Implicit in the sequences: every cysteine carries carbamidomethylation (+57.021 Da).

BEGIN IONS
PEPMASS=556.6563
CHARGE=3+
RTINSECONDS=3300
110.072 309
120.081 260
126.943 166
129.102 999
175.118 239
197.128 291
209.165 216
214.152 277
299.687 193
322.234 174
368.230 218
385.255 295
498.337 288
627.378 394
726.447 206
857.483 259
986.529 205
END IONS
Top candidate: QLAQIKEMVELPLR
How sure: almost certain, 99%
Modified residues: none
Elemental formula: C74H130N20O21S
Theoretical neutral mass: 1666.9440 Da
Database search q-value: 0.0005
Source protein: Transitional endoplasmic reticulum ATPase (VCP, P55072)
Position in protein: 212-225
Observed mass: 1666.947 Da
Order taken from the database: Q1-K6, P12-L13
Marked peaks: [(175.118, "y1"), (385.255, "y3"), (498.337, "y4"), (627.378, "y5"), (726.447, "y6"), (857.483, "y7"), (986.529, "y8"), (368.230, "y3-NH3"), (214.152, "a2")]

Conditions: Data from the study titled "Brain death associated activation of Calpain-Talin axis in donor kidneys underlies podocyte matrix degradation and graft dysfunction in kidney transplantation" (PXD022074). The material is from Homo sapiens. Sample details: run type: fraction series; material: kidney cortex biopsy, pooled; fraction: gel slice 08. Digest: trypsin. Note that the instrument was Q Exactive HF.